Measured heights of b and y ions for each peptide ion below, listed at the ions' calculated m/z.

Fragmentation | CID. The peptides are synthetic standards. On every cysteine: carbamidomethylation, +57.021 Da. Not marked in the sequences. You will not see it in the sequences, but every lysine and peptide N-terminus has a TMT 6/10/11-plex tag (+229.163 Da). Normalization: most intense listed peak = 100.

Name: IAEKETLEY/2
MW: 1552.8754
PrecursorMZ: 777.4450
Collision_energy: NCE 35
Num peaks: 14
343.2543 6 b1
414.2914 3 b2
450.7996 4 b4 2+
515.3209 16 b5 2+
543.3340 11 b3
565.8447 28 b6 2+
622.3867 35 b7 2+
686.9080 100 b8 2+
900.5919 1 b4
1011.5560 7 y6
1029.6345 2 b5
1140.5986 3 y7
1211.6357 13 y8
1243.7662 1 b7

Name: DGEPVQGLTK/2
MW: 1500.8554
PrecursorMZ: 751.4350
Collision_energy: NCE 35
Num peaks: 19
345.1971 34 b1
376.2757 13 y1
402.2186 7 b2
477.3234 16 y2
486.3080 1 y7 2+
531.2612 70 b3
590.4075 5 y3
628.3140 4 b4
647.4290 26 y4
727.3824 17 b5
775.4875 13 y5
855.4410 15 b6
874.5559 3 y6
912.4624 7 b7
971.6087 100 y7
1025.5465 13 b8
1100.6512 2 y8
1126.5941 8 b9
1157.6727 56 y9

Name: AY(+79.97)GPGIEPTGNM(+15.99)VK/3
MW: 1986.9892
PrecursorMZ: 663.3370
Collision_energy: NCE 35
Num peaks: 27
301.2073 2 b1
311.6934 2 y3 2+
368.7149 2 y4 2+
376.2757 27 y1
397.2256 2 y5 2+
447.7495 3 y6 2+
475.3441 14 y2
496.2758 100 y7 2+
544.2370 4 b2
560.7971 21 y8 2+
601.2584 6 b3
617.3392 11 y9 2+
622.3796 16 y3
645.8499 26 y10 2+
694.3763 4 y11 2+
698.3112 2 b4
722.8870 5 y12 2+
736.4225 29 y4
755.3327 9 b5
793.4440 12 y5
844.4019 2 y13 2+
868.4167 19 b6
894.4916 3 y6
991.5444 8 y7
997.4594 50 b7
1195.5598 1 b9
1252.5812 1 b10

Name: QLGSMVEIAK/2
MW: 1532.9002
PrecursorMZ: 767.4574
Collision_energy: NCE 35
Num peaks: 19
358.2288 76 b1
376.2757 45 y1
447.3128 62 y2
471.3128 41 b2
528.3343 24 b3
560.3969 67 y3
588.8466 3 y9 2+
615.3663 38 b4
689.4395 67 y4
746.4068 53 b5
788.5079 44 y5
845.4752 48 b6
919.5484 28 y6
974.5178 86 b7
1006.5804 32 y7
1063.6019 100 y8
1087.6019 48 b8
1158.6390 39 b9
1176.6859 84 y9

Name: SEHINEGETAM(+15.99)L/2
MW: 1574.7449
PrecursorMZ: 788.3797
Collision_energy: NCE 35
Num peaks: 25
279.1373 5 y2
350.1744 2 y3
446.2448 2 b2
451.2221 3 y4
470.2403 2 b6 2+
498.7510 2 b7 2+
563.2723 8 b8 2+
565.7610 2 y10 2+
580.2647 1 y5
583.3038 6 b3
613.7961 8 b9 2+
630.2823 2 y11 2+
637.2861 5 y6
649.3147 15 b10 2+
696.3878 14 b4
722.8324 100 b11 2+
766.3287 17 y7
810.4307 6 b5
880.3717 5 y8
939.4733 12 b6
993.4557 2 y9
996.4948 3 b7
1125.5374 14 b8
1226.5851 4 b9
1297.6222 10 b10

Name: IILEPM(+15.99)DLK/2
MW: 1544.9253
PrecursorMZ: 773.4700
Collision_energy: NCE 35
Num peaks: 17
343.2543 23 b1
376.2757 11 y1
424.7411 2 y5 2+
456.3383 26 b2
489.3598 83 y2
569.4224 28 b3
602.3464 2 y8 2+
604.3867 3 y3
698.4650 100 b4
751.4221 2 y4
848.4749 69 y5
942.5532 1 b6
977.5175 15 y6
1057.5801 48 b7
1090.6016 18 y7
1170.6642 7 b8
1203.6857 25 y8